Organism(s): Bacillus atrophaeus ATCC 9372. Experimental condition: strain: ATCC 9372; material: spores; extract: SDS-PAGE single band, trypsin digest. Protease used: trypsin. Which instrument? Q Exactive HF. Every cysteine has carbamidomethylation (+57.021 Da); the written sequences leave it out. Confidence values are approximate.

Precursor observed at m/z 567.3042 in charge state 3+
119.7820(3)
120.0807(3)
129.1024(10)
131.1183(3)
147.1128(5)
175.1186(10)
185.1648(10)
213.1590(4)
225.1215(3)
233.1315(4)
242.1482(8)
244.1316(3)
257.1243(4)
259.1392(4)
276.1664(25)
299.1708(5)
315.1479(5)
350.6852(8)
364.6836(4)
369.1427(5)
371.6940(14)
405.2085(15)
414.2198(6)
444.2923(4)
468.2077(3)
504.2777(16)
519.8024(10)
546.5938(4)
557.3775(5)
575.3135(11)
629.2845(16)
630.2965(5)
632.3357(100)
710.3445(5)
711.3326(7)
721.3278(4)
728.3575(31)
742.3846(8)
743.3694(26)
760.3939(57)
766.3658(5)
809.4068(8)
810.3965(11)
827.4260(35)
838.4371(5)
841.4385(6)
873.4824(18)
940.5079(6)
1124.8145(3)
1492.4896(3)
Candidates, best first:
1. DKQQEVVIQGAVETR 98%
Chemical formula: C71H122N22O26
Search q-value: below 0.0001
Source protein: DNA-directed RNA polymerase subunit beta' (rpoC, A0ABM5M3F4)
Protein positions: 986-1000
Taxon: Bacillus atrophaeus
Neutral mass: 1698.891 Da
Identified fragments: y1+ 175.1186, y2+ 276.1664, y3+ 405.2085, y4+ 504.2777, y5+ 575.3135, y6+ 632.3357, y7+ 760.3939, y8+ 873.4824, b2+ 244.1316, b5+ 629.2845, b5++ 315.1479, b6+ 728.3575, b6++ 364.6836, b7+ 827.4260, b7++ 414.2198, b8+ 940.5079, y2-NH3+ 259.1392, y7-H2O+ 742.3846, y7-NH3+ 743.3694, y7-H2O++ 371.6940, b6-H2O+ 710.3445, b6-NH3+ 711.3326, b7-H2O+ 809.4068, b7-NH3+ 810.3965, internal VI-CO 185.1648, internal VI 213.1590, internal IQ 242.1482, internal QQ 257.1243, internal IQG 299.1708